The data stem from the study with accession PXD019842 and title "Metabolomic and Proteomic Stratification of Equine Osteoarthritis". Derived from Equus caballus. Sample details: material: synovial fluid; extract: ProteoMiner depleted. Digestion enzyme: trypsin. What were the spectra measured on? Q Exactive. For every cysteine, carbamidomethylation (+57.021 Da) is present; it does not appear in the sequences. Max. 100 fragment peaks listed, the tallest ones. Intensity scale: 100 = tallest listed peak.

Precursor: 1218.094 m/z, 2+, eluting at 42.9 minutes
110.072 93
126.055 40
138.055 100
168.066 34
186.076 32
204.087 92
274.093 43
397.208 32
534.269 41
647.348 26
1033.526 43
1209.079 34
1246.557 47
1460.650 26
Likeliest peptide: SVSGESGERLEDVDQVTLHSYK
Reliability: about even, 60%
Could also be: n/a
Neutral mass: 2434.173 Da
Peak assignments:
110.072	Imm-H
1246.557	b12
534.269	y4
1209.079	parent-18^2
397.208	y3
1460.650	b14
647.348	y5